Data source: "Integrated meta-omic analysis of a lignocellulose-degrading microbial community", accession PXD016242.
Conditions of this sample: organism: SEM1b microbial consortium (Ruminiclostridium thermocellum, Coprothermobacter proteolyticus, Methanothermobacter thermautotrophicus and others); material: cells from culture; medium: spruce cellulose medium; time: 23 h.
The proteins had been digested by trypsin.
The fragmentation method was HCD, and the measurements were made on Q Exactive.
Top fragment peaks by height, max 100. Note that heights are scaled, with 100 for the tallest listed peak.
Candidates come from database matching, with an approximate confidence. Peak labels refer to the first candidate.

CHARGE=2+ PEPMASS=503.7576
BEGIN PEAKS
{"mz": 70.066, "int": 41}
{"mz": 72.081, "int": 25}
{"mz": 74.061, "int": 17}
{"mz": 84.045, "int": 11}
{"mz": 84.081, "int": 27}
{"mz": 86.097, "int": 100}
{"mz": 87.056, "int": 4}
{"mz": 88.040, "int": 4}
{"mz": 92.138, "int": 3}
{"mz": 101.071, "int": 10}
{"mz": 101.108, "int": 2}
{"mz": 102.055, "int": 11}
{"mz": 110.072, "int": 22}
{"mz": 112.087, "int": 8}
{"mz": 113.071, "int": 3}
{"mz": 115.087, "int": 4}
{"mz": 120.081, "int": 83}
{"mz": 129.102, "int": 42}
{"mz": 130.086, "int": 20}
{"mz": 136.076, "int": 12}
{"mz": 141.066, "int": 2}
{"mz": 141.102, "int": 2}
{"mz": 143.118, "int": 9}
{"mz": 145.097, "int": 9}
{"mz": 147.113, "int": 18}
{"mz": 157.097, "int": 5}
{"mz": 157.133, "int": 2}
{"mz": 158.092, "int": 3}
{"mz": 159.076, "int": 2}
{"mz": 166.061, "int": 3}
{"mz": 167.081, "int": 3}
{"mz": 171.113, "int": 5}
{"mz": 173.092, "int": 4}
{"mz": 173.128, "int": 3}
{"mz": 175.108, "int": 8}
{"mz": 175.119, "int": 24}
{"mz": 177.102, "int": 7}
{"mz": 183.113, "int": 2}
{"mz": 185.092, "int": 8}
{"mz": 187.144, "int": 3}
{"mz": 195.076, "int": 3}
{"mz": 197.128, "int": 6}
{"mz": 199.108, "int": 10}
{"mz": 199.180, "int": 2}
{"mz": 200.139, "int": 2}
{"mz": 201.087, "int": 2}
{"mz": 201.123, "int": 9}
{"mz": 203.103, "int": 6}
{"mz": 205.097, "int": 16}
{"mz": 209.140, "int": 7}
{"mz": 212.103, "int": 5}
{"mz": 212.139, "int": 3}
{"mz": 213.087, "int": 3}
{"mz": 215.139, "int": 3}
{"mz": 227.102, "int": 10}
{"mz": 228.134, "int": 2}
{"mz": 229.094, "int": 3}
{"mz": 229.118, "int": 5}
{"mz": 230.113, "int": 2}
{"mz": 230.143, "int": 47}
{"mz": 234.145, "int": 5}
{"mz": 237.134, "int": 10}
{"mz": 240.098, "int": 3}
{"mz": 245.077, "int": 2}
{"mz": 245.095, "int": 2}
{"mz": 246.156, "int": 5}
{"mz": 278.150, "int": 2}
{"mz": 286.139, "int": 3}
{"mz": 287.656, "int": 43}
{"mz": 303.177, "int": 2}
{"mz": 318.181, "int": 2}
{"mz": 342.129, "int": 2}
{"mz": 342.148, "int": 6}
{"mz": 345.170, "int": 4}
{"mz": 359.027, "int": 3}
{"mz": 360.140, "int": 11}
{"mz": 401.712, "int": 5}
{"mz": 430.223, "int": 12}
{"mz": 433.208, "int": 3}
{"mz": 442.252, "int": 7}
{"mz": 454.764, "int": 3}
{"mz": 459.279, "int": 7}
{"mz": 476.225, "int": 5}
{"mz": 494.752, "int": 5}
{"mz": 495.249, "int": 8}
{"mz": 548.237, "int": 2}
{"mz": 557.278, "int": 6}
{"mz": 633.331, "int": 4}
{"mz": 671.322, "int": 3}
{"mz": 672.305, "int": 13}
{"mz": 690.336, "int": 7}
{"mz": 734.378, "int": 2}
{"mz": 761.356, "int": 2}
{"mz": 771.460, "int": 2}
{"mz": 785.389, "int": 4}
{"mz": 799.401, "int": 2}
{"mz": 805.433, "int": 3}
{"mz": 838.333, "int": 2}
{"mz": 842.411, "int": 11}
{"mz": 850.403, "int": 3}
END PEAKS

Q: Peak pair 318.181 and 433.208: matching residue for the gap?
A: Observed difference: 115.027. Matching residue: aspartate (D). Residue mass: 115.027.

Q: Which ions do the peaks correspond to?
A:
* 175.119 = y1
* 246.156 = y2
* 459.279 = y4
* 230.143 = y4++
* 287.656 = y5++
* 345.170 = y6++
* 401.712 = y7++
* 430.223 = y8++
* 205.097 = b2
* 318.181 = b3
* 433.208 = b4
* 548.237 = b5
* 761.356 = b7
* 158.092 = y1-NH3
* 442.252 = y4-NH3
* 557.278 = y5-NH3
* 671.322 = y6-H2O
* 672.305 = y6-NH3
* 785.389 = y7-NH3
* 842.411 = y8-NH3
* 177.102 = a2
* 494.752 = p-H2O++
* 495.249 = p-NH3++
* 143.118 = int GL-CO
* 171.113 = int GL
* 201.123 = int LD-CO
* 229.118 = int LD
* 286.139 = int GLD
* 86.097 = imm. L/I
* 88.040 = imm. D
* 112.087 = imm. R-NH3
* 120.081 = imm. F

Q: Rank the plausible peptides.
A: FGLDDGRAR (confident, 99%)